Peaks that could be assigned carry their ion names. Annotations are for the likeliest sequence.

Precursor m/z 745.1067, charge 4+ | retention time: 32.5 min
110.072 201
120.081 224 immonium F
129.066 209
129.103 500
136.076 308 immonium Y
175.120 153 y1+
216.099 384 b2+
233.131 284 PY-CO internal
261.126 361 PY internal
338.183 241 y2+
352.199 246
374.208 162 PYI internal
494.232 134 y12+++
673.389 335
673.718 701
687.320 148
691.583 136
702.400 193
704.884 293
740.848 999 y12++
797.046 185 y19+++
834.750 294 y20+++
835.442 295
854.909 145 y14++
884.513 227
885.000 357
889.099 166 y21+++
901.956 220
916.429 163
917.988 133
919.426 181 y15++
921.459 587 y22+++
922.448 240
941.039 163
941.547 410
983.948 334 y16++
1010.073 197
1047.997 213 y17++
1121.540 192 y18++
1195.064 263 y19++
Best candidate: TNPYIFFKEEEVP(+15.99)GGWDRDITEYR (low); else TNPYIFFKEEEVPGGW(+15.99)DRDITEYR (very low)
Too few site-determining ions to place the modification firmly.
Neutral mass: 2976.398 Da

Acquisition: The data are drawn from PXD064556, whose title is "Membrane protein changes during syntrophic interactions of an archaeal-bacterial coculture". The study covers Nitratidesulfovibrio vulgaris str. Hildenborough and Methanococcus maripaludis S2. The sample: material: whole cells; medium: CCMA medium, anaerobic, 37 °C; time: stationary phase. The peptides result from digestion with trypsin. Spectra were acquired by HCD fragmentation; the instrument was Orbitrap Exploris 480.